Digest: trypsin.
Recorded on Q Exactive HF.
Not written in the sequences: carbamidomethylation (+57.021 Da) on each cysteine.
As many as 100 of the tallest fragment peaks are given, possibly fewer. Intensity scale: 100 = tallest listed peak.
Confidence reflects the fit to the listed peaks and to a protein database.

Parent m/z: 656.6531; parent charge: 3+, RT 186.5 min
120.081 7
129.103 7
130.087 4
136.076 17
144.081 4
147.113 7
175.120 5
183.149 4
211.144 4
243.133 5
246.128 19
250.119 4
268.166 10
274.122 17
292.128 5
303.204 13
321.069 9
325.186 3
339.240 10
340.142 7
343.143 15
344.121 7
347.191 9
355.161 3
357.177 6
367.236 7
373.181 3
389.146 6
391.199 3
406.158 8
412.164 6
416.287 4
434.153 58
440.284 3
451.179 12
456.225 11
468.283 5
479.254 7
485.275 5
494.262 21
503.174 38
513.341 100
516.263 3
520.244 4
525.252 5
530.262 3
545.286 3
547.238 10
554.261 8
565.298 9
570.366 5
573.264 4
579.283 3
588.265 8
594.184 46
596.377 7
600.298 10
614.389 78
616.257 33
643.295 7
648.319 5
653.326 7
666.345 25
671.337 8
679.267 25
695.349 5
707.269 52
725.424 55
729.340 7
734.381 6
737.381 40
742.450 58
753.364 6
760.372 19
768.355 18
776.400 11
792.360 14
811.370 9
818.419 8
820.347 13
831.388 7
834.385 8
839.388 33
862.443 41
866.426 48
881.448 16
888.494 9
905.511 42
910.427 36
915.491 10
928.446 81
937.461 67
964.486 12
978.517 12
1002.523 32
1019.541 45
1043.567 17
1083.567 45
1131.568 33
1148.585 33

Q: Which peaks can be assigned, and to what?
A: 129.103: y1-H2O | 130.087: y1-NH3 | 136.076: imm(Y) | 147.113: y1 | 183.149: int PL-CO | 211.144: int PL | 243.133: int LE | 246.128: a2 | 268.166: int PLG | 274.122: b2 | 292.128: int YQ | 303.204: y3 | 321.069: int CC | 357.177: int LEN | 367.236: int PLGV | 406.158: a3 | 416.287: y4 | 434.153: b3 | 513.341: y5 | 520.244: int LENY | 547.238: int LCCI | 594.184: b4 | 596.377: y6-H2O | 614.389: y6 | 707.269: b5 | 725.424: y7-NH3 | 742.450: y7 | 792.360: a6 | 820.347: b6 | 905.511: y8 | 1002.523: y9-NH3 | 1131.568: y10-NH3

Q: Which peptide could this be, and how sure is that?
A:
1) CLCCILENYQTPLGVK [confident, 99%]
Likely co-fragmented peptide: EGAADKVDAAVAEATAFAEK, 3+, precursor 655.33. Ions: 347.191: y3 | 494.262: y4 | 565.298: y5 | 666.345: y6 | 671.337: b7 | 737.381: y7 | 866.426: y8 | 937.461: y9